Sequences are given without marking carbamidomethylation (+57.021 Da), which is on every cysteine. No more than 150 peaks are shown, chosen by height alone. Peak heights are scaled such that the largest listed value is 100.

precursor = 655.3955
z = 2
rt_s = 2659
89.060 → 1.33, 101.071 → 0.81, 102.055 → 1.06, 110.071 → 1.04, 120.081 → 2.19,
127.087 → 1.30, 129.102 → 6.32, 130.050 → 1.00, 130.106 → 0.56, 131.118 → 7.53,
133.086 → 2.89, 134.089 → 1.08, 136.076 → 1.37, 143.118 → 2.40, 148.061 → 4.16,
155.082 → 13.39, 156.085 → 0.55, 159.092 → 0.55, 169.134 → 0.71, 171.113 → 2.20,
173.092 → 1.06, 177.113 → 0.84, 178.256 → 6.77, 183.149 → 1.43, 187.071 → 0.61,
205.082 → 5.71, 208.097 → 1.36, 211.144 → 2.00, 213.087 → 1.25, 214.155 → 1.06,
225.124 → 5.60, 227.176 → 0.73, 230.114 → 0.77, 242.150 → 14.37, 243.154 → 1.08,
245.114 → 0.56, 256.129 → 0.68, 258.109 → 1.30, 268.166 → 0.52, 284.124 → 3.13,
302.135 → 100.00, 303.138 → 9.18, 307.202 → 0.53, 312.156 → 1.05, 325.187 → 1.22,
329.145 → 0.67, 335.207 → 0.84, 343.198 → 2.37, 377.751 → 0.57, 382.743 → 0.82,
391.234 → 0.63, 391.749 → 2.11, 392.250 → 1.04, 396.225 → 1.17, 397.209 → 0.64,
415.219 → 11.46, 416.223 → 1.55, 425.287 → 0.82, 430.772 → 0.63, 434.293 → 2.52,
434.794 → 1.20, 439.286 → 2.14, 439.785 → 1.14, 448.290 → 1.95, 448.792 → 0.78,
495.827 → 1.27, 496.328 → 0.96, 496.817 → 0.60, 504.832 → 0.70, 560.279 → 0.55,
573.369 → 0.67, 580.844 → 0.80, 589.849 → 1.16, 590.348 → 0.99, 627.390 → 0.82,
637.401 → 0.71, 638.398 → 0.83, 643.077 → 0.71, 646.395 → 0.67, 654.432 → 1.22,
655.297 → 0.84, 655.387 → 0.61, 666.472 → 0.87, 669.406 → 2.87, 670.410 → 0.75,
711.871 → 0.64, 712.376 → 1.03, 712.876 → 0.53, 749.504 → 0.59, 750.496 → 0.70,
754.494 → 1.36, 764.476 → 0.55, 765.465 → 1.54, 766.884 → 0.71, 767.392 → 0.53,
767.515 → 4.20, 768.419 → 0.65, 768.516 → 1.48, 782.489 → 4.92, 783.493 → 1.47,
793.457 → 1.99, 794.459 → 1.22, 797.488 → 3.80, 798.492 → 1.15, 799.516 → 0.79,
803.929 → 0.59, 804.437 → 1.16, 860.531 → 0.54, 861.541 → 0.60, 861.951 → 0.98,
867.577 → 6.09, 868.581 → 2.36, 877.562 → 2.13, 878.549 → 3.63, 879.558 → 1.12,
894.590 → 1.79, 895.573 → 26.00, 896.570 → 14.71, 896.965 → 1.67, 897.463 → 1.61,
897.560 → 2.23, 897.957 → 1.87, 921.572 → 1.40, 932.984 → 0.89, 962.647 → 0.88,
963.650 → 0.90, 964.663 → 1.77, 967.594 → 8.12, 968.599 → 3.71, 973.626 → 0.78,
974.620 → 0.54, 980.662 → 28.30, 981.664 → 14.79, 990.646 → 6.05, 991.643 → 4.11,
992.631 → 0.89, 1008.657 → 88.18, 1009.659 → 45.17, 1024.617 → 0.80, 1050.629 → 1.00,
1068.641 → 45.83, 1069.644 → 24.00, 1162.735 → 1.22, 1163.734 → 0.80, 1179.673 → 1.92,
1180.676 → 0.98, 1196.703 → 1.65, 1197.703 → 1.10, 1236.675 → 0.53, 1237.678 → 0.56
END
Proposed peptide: IQTAVRLLLPGE, 99%
PTMs: none
Chemical formula: C59H104N16O17
Share of listed intensity explained: 86%
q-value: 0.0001
Measured neutral mass: 1308.776 Da
Residues whose order the peaks leave open: A4-V5
Interpreted peaks:
101.071	imm Q
102.055	imm E
127.087	int. PG-CO
130.050	y1-H2O
143.118	int. AV-CO
148.061	y1
155.082	int. PG
156.085	int. PG iso1
171.113	int. AV
173.092	int. TA
183.149	int. LP-CO
187.071	y2-H2O
205.082	y2
211.144	int. LP
214.155	a2
225.124	b2-NH3
227.176	int. LL
230.114	int. QT
242.150	b2
243.154	b2 iso1
268.166	int. LPG
284.124	y3-H2O
302.135	y3
303.138	y3 iso1
325.187	b3-H2O
335.207	b6^2
343.198	b3
382.743	b7-H2O^2
391.749	b7^2
392.250	b7^2 iso1
396.225	b4-H2O
397.209	b4-NH3
415.219	y4
416.223	y4 iso1
439.286	b8-H2O^2
439.785	b8-H2O^2 iso1
448.290	b8^2
448.792	b8^2 iso1
495.827	b9-H2O^2
496.328	b9-H2O^2 iso1
504.832	b9^2
589.849	y11-H2O^2
590.348	y11-H2O^2 iso1
646.395	p-H2O^2
669.406	b6
670.410	b6 iso1
754.494	a7
764.476	b7-H2O
765.465	b7-NH3
782.489	b7
783.493	b7 iso1
797.488	y7
798.492	y7 iso1
867.577	a8
868.581	a8 iso1
877.562	b8-H2O
878.549	b8-NH3
879.558	b8-NH3 iso1
895.573	b8
896.570	b8 iso1
967.594	y9
968.599	y9 iso1
980.662	a9
981.664	a9 iso1
990.646	b9-H2O
991.643	b9-H2O iso1
1008.657	b9
1009.659	b9 iso1
1050.629	y10-H2O
1068.641	y10
1069.644	y10 iso1
1162.735	b11
1163.734	b11 iso1
1179.673	y11-NH3
1180.676	y11-NH3 iso1
1196.703	y11
1197.703	y11 iso1

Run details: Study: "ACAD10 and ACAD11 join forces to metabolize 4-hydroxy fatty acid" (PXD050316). Biological source: Homo sapiens. enzyme=Glu-C. MS2 spectra: HCD, acquired on Orbitrap Fusion Lumos.